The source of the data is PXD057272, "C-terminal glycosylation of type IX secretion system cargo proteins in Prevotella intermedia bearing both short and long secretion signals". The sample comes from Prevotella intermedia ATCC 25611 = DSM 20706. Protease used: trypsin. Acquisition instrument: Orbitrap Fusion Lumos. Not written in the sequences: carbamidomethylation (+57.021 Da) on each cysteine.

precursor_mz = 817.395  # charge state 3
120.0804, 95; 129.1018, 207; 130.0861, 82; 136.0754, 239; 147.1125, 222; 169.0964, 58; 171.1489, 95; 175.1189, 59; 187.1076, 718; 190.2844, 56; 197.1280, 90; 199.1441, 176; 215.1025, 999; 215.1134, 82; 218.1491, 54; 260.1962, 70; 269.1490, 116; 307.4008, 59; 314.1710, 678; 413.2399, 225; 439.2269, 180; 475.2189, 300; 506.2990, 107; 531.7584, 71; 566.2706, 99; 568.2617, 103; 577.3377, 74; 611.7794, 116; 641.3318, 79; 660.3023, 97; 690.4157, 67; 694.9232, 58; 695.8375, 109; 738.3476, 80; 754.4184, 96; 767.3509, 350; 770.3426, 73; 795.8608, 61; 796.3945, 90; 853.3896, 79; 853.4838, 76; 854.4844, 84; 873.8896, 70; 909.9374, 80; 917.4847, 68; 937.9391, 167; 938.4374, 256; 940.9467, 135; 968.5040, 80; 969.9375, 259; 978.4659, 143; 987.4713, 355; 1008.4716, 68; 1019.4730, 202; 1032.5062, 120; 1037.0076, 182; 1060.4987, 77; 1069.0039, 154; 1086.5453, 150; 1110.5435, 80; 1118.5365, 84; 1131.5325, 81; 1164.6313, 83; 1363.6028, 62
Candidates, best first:
- DVVVVGINDLCPVDYLAYM[+15.9949]LK, carrying a potassium ion in place of a proton (+37.956 Da) at an undetermined site (confidence 0.90)
Precursor neutral mass: 2449.163 Da
What each peak is: 147.11 is y1 +K, 260.20 is y2 +L, 641.33 is y5 +AYM[+15.9949], 754.42 is y6 +L, 917.48 is y7 +Y, 1032.51 is y8 +D, 969.94 is y16++, 1019.47 is y17++ +V, 1069.00 is y18++ +V, 1118.54 is y19++ +V, 215.10 is b2 +DV, 314.17 is b3 +V, 413.24 is b4 +V, 129.10 is y1-H2O, 130.09 is y1-NH3, 506.30 is y4-CH4SO, 577.34 is y5-CH4SO, 690.42 is y6-CH4SO, 853.48 is y7-CH4SO, 968.50 is y8-CH4SO, 1164.63 is y10-CH4SO, 937.94 is y16-CH4SO++, 987.47 is y17-CH4SO++, 1037.01 is y18-CH4SO++, 1060.50 is y18-NH3++, 1086.55 is y19-CH4SO++, 187.11 is a2, 171.15 is int VV-CO, 197.13 is int PV, 199.14 is int VV, 475.22 is int PVDY, 136.08 is immonium Y, 938.44 is y16-CH4SO++ M+1